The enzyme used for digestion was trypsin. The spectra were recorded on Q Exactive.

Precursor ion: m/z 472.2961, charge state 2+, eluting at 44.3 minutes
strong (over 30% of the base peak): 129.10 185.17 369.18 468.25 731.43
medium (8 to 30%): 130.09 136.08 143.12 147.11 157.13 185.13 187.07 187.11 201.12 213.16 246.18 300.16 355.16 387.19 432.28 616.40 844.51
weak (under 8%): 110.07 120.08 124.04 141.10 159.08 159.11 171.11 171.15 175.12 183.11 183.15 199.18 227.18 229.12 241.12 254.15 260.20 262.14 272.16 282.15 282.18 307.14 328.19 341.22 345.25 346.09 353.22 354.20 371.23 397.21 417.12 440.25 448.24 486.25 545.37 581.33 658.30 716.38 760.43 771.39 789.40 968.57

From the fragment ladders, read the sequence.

Precursor (2+) at m/z 472.2961: neutral mass 942.578 Da.

y series from the C-terminal end, starting value H2O + H+ (19.018):
y1 147.11: +128.09 = K
y2 246.18: +99.07 = V
y3 345.25: +99.07 = V
y4 432.28: +87.03 = S
y5 545.37: +113.09 = L/I
y6 616.40: +71.03 = A
y7 731.43: +115.03 = D
y8 844.51: +113.08 = L/I
Gap from the last y ion to MH+: 99.07 = V

Beginning at a proton (1.007), read the b ions from the N-terminus:
b2 213.16: +212.15 = a gap, perhaps L/I + V
b3 328.19: +115.03 = D

Calculated mass 942.575 Da; matched peptide VLDALSVVK. The ladders do not distinguish L from I.

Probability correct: 0.99
Fragment ions:
147.11  y1
246.18  y2
345.25  y3
432.28  y4
545.37  y5
616.40  y6
731.43  y7
844.51  y8
213.16  b2
328.19  b3
129.10  y1-H2O
130.09  y1-NH3
581.33  b6-H2O
185.17  a2
157.13  internal AL-CO
159.08  internal DA-CO
159.11  internal SV-CO
183.11  internal LS-H2O
185.13  internal AL
187.07  internal DA
187.11  internal SV
201.12  internal LS
229.12  internal LD
254.15  internal ALS-H2O
272.16  internal ALS
300.16  internal LDA
371.23  internal ALSV
387.19  internal DALS